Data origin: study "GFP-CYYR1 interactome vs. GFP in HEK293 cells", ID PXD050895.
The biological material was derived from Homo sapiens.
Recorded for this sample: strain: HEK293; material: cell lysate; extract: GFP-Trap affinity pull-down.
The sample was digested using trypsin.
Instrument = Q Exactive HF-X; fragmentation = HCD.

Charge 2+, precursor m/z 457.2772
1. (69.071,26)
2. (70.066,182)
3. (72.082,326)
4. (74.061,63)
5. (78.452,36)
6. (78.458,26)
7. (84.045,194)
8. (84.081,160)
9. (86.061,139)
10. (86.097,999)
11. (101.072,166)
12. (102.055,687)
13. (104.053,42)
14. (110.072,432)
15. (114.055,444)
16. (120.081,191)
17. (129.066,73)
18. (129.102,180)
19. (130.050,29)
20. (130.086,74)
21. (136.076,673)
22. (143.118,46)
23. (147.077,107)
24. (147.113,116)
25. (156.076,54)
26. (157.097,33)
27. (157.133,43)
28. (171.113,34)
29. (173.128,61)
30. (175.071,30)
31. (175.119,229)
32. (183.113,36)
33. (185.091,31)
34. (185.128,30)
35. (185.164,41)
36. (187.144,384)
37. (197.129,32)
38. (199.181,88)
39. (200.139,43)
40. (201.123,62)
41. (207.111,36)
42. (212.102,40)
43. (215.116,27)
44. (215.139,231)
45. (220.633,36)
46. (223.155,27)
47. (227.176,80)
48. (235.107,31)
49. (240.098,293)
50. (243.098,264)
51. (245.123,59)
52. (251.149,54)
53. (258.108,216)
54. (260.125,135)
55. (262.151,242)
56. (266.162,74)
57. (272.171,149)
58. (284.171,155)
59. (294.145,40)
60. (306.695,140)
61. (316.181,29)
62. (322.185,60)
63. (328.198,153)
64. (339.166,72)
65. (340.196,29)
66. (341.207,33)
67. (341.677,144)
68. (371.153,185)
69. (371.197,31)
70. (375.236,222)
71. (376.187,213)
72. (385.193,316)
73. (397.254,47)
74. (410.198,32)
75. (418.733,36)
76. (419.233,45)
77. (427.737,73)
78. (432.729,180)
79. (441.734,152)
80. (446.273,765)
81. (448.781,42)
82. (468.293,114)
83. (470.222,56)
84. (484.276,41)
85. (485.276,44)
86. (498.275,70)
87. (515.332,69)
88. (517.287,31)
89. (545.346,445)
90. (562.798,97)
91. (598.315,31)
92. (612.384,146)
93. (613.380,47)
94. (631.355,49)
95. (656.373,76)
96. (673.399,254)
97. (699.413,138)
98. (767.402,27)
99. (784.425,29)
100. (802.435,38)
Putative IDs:
- TLSPGILGR [almost certain]
Formula: C40H72N12O12; Cleavages seen: 4 of 8; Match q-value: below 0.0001; Protein: DALR anticodon-binding domain-containing protein 3 (DALRD3, Q5D0E6); Protein's organism: Homo sapiens; Order not fixed by the main ion series: T1-L2, G5-G8
Identified fragments: 70.07 [P immonium], 74.06 [a1], 86.10 [L/I immonium], 175.12 [y1], 187.14 [a2], 197.13 [b2-H2O], 215.12 [y2-NH3], 215.14 [b2], 306.70 [y6²⁺], 328.20 [y3-NH3], 341.21 [y7-H2O²⁺], 515.33 [y5], 612.38 [y6], 699.41 [y7]